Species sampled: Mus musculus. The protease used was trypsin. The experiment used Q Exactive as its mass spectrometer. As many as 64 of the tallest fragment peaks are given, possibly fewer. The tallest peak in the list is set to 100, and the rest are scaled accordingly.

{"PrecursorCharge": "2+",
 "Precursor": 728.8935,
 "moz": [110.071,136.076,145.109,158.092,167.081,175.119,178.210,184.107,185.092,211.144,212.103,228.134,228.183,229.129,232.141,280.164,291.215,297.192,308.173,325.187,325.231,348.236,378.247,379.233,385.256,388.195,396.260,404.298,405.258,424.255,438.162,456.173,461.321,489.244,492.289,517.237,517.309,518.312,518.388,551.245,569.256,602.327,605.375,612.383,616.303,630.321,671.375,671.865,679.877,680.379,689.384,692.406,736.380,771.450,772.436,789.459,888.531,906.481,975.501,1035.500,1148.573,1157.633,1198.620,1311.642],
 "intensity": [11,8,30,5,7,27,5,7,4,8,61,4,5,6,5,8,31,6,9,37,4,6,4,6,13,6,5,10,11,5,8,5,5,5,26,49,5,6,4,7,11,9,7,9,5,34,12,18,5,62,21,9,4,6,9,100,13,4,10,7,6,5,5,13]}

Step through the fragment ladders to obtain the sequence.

A precursor at m/z 728.8935 with charge 2+ means a neutral mass of 1455.772 Da.

y ladder (C-terminus first), start = water + proton (19.018):
y1 291.215: +272.197 = K(+144.10)
y2 405.258: +114.043 = N
y3 492.289: +87.031 = S
y4 605.375: +113.086 = L/I
y5 692.406: +87.031 = S
y6 789.459: +97.053 = P
y7 888.531: +99.072 = V
Subtract the last y ion from the whole peptide (MH+): 568.25 = residues left unassigned

b ladder from the N-terminus, baseline proton = 1.007:
b ion 456.173: +455.166 = residues left unassigned
b ion 569.256: +113.083 = L/I

Result: {455.166}LVPSLSNK[iTRAQ4plex], incomplete where a mass is shown. Each L may be isoleucine.

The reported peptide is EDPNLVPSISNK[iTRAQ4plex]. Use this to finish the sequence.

EDPN weighs 455.165, for the gap of 455.166.
The peptide's calculated mass is 1455.769 Da.

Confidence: 0.99
Assigned peaks: 145.109 (tag ion); 291.215 (y1); 325.187 (int PNL); 405.258 (y2); 424.255 (int PNLV); 438.162 (b4-H2O); 456.173 (b4); 492.289 (y3); 551.245 (b5-H2O); 569.256 (b5); 605.375 (y4); 692.406 (y5); 771.450 (y6-H2O); 772.436 (y6-NH3); 789.459 (y6); 888.531 (y7); 1035.500 (b10-NH3)